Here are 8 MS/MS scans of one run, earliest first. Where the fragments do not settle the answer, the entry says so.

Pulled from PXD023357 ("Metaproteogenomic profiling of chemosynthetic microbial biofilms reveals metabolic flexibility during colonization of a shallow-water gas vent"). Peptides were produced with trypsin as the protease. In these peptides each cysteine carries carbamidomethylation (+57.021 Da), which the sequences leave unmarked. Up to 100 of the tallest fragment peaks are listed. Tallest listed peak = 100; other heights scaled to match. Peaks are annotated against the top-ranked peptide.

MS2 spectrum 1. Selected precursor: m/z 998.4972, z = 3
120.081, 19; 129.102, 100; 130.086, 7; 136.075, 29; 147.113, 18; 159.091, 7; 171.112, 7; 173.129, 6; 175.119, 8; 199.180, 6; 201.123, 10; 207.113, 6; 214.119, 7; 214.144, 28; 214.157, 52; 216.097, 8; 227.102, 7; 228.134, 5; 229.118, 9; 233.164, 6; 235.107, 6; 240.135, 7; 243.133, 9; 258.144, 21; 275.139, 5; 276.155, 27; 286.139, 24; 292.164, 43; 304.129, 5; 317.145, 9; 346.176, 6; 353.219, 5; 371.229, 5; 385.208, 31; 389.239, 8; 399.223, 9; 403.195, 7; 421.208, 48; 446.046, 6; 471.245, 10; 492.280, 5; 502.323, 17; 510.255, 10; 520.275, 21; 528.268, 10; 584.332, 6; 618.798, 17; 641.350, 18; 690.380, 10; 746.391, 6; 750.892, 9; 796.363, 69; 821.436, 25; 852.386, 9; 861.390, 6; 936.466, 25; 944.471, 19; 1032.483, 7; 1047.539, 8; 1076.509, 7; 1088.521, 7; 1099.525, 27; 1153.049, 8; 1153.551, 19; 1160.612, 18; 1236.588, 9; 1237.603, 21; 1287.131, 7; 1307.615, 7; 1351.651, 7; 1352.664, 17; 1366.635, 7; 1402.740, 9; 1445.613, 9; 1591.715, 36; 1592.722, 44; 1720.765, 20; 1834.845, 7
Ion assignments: no ion series assigned
Best candidate: none found

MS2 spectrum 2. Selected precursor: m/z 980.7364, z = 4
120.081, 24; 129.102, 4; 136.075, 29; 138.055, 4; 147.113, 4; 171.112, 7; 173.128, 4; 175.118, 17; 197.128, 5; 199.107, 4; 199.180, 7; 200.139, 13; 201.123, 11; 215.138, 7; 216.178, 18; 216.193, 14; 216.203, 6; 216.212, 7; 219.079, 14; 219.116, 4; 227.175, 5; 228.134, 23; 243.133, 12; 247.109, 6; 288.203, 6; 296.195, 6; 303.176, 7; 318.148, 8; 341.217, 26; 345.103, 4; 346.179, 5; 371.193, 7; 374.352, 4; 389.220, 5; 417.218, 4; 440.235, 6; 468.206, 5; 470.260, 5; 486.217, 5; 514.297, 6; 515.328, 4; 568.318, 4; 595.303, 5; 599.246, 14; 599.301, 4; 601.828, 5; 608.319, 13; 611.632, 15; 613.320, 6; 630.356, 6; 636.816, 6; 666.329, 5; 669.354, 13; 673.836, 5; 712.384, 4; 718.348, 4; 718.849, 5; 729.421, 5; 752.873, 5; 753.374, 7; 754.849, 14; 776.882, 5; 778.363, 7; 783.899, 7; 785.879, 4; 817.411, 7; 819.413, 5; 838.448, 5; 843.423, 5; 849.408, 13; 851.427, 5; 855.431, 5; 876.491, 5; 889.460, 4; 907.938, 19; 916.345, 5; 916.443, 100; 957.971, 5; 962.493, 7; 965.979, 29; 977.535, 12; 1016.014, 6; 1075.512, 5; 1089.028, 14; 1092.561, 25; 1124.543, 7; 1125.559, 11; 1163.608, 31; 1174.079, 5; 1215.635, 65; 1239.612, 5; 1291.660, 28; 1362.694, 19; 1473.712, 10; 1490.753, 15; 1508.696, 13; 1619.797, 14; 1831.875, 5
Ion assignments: {"120.081": "immonium F", "136.075": "immonium Y", "171.112": "int(GL)", "173.128": "a(2)", "175.118": "y(1)", "197.128": "int(VP)", "199.107": "int(PT)", "201.123": "b(2)", "215.138": "int(TI)", "219.079": "int(AM[Oxidation])", "219.116": "int(M[Oxidation]V-28)", "243.133": "int(LE)", "247.109": "int(M[Oxidation]V)", "296.195": "b(3)-18", "303.176": "y(3)", "318.148": "int(VAM[Oxidation])", "341.217": "int(GVLA)", "346.179": "int(M[Oxidation]VV)", "417.218": "int(VAM[Oxidation]V)", "440.235": "y(4)", "486.217": "int(PTEGT)", "608.319": "y(12)^2", "613.320": "b(6)-18", "673.836": "y(13)^2", "712.384": "b(7)-18", "752.873": "y(15)^2", "753.374": "y(15)^2 isotope", "778.363": "y(7)", "849.408": "y(8)", "907.938": "y(18)-17^2", "916.443": "y(18)^2", "962.493": "y(9)", "965.979": "y(19)^2", "1089.028": "y(21)^2", "1124.543": "y(22)^2", "1174.079": "y(23)^2", "1215.635": "y(12)", "1239.612": "y(36)^3", "1831.875": "y(18)"}
Best candidate: VTITDTVSGLESGYFVAM[Oxidation]VVPTEGTMPGVLANSHHAGR with an M+3 precursor - fairly high, 90%
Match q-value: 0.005

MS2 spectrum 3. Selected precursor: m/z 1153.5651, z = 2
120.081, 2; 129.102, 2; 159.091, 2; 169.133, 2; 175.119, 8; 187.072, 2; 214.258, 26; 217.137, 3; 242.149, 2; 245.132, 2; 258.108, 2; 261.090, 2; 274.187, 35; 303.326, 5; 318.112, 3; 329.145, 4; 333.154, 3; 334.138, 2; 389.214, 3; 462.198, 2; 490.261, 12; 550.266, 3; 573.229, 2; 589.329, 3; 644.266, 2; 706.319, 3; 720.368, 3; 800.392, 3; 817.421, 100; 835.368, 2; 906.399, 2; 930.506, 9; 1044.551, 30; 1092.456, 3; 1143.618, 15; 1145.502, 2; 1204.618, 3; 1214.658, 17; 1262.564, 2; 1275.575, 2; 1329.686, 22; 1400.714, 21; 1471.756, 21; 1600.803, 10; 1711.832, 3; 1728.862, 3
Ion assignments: {"120.081": "immonium F", "175.119": "y(1)", "187.072": "int(EG)", "217.137": "a(2)", "245.132": "b(2)", "258.108": "int(QE)", "261.090": "int(ME)", "274.187": "y(2)", "318.112": "int(MEG)", "329.145": "int(QEA)", "333.154": "int(GFQ)", "334.138": "int(EGF)", "462.198": "int(EGFQ)", "706.319": "b(6)", "835.368": "b(7)", "906.399": "b(8)", "930.506": "y(8)", "1044.551": "y(9)", "1092.456": "b(10)", "1143.618": "y(10)", "1145.502": "b(11)-18", "1214.658": "y(11)", "1262.564": "b(12)", "1329.686": "y(12)", "1400.714": "y(13)", "1471.756": "y(14)", "1600.803": "y(15)", "1711.832": "y(16)-17", "1728.862": "y(16)"}
Best candidate: LMEGFQEAADAVNVPMVT[Formyl]TVR - low, 40%; else LMEGFQEAADAVNVPMVTT[Formyl]VR - low, 40%; else none of these - very low, 20%

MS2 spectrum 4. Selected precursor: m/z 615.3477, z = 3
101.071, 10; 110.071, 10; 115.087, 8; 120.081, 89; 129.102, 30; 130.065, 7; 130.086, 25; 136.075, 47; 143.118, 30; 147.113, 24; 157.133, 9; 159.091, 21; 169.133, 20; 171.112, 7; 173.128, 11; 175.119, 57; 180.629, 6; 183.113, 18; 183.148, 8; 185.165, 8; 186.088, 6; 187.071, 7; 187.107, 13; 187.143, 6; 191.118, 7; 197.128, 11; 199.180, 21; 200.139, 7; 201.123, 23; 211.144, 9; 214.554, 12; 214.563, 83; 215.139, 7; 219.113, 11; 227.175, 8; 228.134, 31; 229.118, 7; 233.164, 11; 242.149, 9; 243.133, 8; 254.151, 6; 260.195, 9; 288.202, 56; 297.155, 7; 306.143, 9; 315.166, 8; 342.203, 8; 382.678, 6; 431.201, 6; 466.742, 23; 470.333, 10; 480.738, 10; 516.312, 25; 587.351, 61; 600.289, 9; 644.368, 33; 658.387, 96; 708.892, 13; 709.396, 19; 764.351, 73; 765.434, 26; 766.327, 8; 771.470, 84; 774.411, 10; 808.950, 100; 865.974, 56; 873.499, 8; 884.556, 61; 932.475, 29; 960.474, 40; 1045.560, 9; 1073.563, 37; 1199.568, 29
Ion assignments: {"101.071": "immonium Q", "143.118": "int(AV-28)", "169.133": "int(PV-28)", "171.112": "int(AV)", "173.128": "int(SL-28)", "175.119": "y(1)", "183.113": "int(SL-18)", "186.088": "int(GQ)", "197.128": "int(PV)", "199.180": "int(IL-28)", "200.139": "a(2)", "201.123": "int(SL)", "215.139": "int(EL-28)", "227.175": "int(IL)", "228.134": "b(2)", "229.118": "int(VE)", "242.149": "int(AAV)", "243.133": "int(EL)", "288.202": "y(2)", "297.155": "b(3)-18", "315.166": "b(3)", "342.203": "int(VEL)", "516.312": "y(4)", "587.351": "y(5)", "658.387": "y(6)", "708.892": "y(13)^2", "709.396": "y(13)^2 isotope", "764.351": "b(7)", "765.434": "y(14)^2", "771.470": "y(7)", "808.950": "y(15)^2", "865.974": "y(16)^2", "884.556": "y(8)", "932.475": "a(9)", "960.474": "b(9)", "1045.560": "a(10)", "1073.563": "b(10)"}
Best candidate: INSLEGQPVILAAVELR and a sodium ion in place of a proton (+21.982 Da), position not fixed by the fragments - fairly high, 90%

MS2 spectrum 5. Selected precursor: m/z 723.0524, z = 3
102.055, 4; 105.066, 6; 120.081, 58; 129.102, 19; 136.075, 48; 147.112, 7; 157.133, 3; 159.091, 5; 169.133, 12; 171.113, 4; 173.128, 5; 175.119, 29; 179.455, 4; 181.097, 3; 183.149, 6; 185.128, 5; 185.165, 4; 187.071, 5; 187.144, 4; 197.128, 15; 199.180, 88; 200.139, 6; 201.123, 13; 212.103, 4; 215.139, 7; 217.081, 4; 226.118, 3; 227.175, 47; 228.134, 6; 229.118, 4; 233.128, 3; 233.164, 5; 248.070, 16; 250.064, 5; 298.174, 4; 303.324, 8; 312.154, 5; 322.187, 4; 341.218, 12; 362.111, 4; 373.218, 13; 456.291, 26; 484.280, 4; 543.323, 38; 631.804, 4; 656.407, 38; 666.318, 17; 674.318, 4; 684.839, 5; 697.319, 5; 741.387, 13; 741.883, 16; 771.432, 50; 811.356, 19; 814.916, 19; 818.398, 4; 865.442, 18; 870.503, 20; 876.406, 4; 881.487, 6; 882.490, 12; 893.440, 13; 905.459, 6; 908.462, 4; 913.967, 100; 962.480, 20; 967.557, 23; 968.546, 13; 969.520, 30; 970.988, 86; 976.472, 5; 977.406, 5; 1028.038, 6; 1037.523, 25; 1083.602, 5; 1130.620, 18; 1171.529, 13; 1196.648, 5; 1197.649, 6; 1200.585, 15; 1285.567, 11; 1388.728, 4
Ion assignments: {"120.081": "immonium F", "136.075": "immonium Y", "157.133": "int(LA-28)", "169.133": "int(PV-28)", "173.128": "int(IS-28)", "175.119": "y(1)", "185.128": "int(LA)", "187.144": "int(IT-28)", "197.128": "int(PV)", "199.180": "a(2)", "200.139": "int(IN-28)", "201.123": "int(IS)", "212.103": "int(NP)", "215.139": "int(IT)", "227.175": "b(2)", "228.134": "int(IN)", "229.118": "int(DI)", "298.174": "int(ISP)", "312.154": "int(PVD)", "341.218": "b(3)", "456.291": "y(4)", "484.280": "y(9)^2", "543.323": "y(5)", "656.407": "y(6)", "684.839": "y(12)^2", "697.319": "int(PTFITD[Cation:Na])", "741.387": "y(13)^2", "741.883": "y(13)^2 isotope", "771.432": "y(7)", "814.916": "y(14)^2", "865.442": "y(15)^2", "870.503": "y(8)", "905.459": "y(16)-17^2", "913.967": "y(16)^2", "962.480": "y(17)-17^2", "967.557": "y(9)", "970.988": "y(17)^2", "1037.523": "b(9)", "1130.620": "y(10)", "1200.585": "b(10)"}
Best candidate: LINPTFITDYPVDISPLAR plus a sodium ion in place of a proton (+21.982 Da), site not determined - fairly high, 90%

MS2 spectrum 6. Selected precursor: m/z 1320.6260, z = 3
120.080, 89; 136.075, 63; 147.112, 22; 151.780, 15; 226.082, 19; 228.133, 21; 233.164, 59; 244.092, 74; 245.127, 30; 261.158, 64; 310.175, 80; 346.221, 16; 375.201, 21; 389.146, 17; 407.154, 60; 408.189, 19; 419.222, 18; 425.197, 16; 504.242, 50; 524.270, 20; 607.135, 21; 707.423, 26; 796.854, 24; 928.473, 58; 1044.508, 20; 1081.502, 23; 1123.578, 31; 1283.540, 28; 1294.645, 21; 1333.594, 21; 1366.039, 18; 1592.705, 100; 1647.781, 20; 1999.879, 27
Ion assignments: {"120.080": "immonium F", "136.075": "immonium Y", "147.112": "y(1)", "226.082": "int(NE-18)", "228.133": "int(LN)", "233.164": "a(2)", "244.092": "int(NE)", "245.127": "int(PF)", "261.158": "b(2)", "310.175": "y(2)", "375.201": "b(3)", "389.146": "int(CIN[Deamidated])", "407.154": "int(NEY)", "408.189": "int(PFY)", "425.197": "y(3)", "504.242": "b(4)", "524.270": "y(4)", "796.854": "y(14)^2", "928.473": "y(8)", "1592.705": "y(14)", "1999.879": "y(17)"}
Best candidate: FLNEYVQNCIN[Deamidated]TVHILPFYPYSSDDGFSIVDYK with an M+1 precursor - very low, 30%; else FLNEYVQN[Deamidated]CINTVHILPFYPYSSDDGFSIVDYK with an M+1 precursor - very low, 30%; else FLNEYVQNCINTVHILPFYPYSSDDGFSIVDYK with an M+2 precursor - very low, 20%; else FLNEYVQ[Deamidated]NCINTVHILPFYPYSSDDGFSIVDYK with an M+1 precursor - very low, 10%

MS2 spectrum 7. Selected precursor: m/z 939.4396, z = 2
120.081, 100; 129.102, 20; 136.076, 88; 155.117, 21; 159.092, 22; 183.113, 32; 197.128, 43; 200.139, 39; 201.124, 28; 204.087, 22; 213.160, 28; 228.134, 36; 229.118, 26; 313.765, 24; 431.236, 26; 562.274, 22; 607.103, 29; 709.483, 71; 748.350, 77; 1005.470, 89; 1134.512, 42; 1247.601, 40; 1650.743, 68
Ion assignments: {"159.092": "immonium W", "200.139": "a(2)", "213.160": "int(VI)", "228.134": "b(2)", "431.236": "y(4)", "562.274": "y(5)", "748.350": "y(6)", "1005.470": "y(8)", "1134.512": "y(9)", "1247.601": "y(10)", "1650.743": "y(14)"}
Best candidate: NLGSCVIEWAWMAANR - fairly high, 90%
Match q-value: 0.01

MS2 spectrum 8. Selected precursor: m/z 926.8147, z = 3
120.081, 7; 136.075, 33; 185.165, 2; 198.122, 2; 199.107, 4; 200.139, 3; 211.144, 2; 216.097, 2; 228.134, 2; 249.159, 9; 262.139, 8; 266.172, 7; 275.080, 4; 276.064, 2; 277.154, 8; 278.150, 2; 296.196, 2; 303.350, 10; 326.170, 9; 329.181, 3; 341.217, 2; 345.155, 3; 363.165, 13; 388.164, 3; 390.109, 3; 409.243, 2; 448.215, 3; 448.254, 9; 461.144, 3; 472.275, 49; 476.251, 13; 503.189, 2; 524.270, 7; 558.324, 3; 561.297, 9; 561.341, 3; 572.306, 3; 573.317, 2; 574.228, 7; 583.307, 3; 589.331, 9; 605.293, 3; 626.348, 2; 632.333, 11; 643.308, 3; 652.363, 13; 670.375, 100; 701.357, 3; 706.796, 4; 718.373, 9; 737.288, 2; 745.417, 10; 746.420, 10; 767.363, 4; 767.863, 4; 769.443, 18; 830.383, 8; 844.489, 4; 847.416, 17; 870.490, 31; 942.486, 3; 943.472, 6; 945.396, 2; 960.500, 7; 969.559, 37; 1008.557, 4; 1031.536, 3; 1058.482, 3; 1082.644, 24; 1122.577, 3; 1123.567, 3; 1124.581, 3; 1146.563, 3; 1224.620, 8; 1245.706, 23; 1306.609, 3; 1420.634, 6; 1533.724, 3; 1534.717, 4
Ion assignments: {"120.081": "immonium F", "136.075": "immonium Y", "199.107": "int(PT)", "200.139": "int(NL-28)", "211.144": "int(PI)", "216.097": "int(TN)", "228.134": "int(NL)", "249.159": "int(IY-28)", "262.139": "y(2)", "275.080": "int(CN)", "276.064": "int(DC)", "277.154": "int(IY)", "326.170": "int(PID)", "329.181": "int(TNL)", "341.217": "int(NLL)", "345.155": "b(3)-18", "363.165": "b(3)", "388.164": "int(CNI)", "390.109": "int(DCN)", "409.243": "int(PTPI)", "448.254": "a(4)", "461.144": "int(ADCN)", "472.275": "y(4)", "476.251": "b(4)", "503.189": "int(DCNI)", "524.270": "int(PTPID)", "561.341": "a(5)", "572.306": "b(5)-17", "573.317": "y(5)", "589.331": "b(5)", "652.363": "y(6)-18", "670.375": "y(6)", "718.373": "b(6)", "769.443": "y(7)", "830.383": "b(7)-17", "847.416": "b(7)", "870.490": "y(8)", "942.486": "b(8)-18", "943.472": "b(8)-17", "960.500": "b(8)", "969.559": "y(9)", "1031.536": "b(9)", "1082.644": "y(10)", "1146.563": "b(10)", "1245.706": "y(11)", "1420.634": "b(12)", "1533.724": "b(13)", "1534.717": "b(13) isotope"}
Best candidate: FTNLLEEIADCNIYIVTVPTPIDK - high, 99%
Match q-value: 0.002; Peptide ends: one end was not made by the enzyme